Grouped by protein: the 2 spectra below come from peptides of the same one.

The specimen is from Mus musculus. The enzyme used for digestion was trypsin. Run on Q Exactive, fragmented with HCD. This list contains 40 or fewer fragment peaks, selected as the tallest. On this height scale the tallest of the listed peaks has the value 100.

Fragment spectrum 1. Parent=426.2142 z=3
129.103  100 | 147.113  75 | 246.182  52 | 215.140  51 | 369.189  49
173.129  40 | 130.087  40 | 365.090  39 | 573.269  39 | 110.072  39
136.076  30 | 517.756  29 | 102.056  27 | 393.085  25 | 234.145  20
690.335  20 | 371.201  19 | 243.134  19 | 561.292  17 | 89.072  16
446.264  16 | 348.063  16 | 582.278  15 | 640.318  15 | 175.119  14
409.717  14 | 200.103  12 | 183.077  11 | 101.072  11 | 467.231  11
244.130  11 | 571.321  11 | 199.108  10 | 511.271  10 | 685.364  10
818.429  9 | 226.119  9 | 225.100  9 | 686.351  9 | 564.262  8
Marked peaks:
  147.113 y1
  246.182 y2
  446.264 y4
  561.292 y5
  690.335 y6
  818.429 y7
  409.717 y7²⁺
  467.231 y8²⁺
  517.756 y9²⁺
  582.278 y10²⁺
  243.134 b2
  129.103 y1-H2O
  130.087 y1-NH3
  573.269 y10-H2O²⁺
  215.140 a2
  244.130 int(DK)
  102.056 immonium E
Putative peptide: IETDKEN(deam)AEVK
Reliability: confident, 99%

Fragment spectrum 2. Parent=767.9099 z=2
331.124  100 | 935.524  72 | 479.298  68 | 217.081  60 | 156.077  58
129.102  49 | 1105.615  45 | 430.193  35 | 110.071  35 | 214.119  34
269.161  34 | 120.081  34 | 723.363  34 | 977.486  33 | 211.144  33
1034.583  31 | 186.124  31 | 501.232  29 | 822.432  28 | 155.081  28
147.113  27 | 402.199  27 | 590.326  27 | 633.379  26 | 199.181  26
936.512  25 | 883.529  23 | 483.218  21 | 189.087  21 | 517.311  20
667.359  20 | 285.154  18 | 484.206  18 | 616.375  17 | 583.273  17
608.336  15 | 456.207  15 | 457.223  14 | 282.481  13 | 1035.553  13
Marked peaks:
  156.077 y1
  269.161 y2
  479.298 y4
  608.336 y5
  723.363 y6
  822.432 y7
  935.524 y8
  1034.583 y9
  1105.615 y10
  217.081 b2
  331.124 b3
  430.193 b4
  501.232 b5
  590.326 y5-H2O
  483.218 b5-H2O
  484.206 b5-NH3
  583.273 b6-NH3
  189.087 a2
  402.199 a4
  186.124 int(NV-CO)
  211.144 int(PL)
  214.119 int(NV)
  285.154 int(NVA)
  110.071 immonium H
Putative peptide: SENVAVLVDEPLIH
Reliability: confident, 99%

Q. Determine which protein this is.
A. Kinectin (Ktn1, Q61595).

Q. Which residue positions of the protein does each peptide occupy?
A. SENVAVLVDEPLIH (220-233), IETDKENAEVK (276-286).

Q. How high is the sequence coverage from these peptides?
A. 25 of 1327 residues, which is 2%.